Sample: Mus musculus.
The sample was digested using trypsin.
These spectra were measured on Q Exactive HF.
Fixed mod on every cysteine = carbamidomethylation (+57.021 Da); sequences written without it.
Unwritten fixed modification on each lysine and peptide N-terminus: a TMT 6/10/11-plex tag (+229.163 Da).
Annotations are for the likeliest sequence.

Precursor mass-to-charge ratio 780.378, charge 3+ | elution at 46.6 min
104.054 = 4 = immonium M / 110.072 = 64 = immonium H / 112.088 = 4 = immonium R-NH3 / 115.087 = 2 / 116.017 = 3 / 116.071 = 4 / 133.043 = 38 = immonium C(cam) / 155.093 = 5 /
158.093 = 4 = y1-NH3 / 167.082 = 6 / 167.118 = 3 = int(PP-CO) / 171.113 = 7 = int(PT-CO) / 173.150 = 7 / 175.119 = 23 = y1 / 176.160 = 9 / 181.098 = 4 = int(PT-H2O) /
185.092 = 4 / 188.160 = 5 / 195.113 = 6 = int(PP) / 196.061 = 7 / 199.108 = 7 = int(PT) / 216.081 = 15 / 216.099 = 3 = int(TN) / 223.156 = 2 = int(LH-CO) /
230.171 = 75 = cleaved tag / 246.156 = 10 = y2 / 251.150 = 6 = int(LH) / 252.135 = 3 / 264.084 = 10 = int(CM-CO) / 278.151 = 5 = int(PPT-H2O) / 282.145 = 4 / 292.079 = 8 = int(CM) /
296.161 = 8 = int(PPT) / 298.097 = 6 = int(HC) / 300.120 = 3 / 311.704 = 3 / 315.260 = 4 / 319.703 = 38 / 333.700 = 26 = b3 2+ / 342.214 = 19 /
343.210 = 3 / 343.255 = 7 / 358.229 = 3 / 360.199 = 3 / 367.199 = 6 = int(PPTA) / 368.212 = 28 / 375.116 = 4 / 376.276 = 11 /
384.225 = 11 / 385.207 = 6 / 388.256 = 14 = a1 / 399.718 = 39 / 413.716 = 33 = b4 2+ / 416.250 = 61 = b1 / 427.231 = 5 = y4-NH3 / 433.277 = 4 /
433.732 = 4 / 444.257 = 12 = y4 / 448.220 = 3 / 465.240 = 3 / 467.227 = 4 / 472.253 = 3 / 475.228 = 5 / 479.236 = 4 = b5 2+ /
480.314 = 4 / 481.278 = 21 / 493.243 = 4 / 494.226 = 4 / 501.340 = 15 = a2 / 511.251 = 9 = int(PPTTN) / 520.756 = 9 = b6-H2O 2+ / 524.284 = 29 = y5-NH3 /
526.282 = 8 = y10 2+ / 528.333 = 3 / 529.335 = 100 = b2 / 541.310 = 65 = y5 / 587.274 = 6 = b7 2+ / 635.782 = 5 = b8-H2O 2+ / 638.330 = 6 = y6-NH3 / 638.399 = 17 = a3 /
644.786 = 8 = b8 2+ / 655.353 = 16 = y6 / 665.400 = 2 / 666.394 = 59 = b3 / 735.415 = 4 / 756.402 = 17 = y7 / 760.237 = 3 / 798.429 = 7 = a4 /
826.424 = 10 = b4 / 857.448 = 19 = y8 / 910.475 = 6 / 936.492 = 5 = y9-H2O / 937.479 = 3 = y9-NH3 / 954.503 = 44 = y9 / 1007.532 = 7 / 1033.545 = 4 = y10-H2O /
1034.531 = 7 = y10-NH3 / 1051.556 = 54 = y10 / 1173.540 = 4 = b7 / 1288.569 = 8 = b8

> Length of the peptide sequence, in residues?
The peptide has 18 residues.

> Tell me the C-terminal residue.
Arginine, written R.

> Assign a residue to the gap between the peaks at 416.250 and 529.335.
Gap 113.085: leucine or isoleucine (L/I), residue mass 113.084.

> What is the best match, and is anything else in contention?
WLHCMTDDPPTTNPPTAR 99%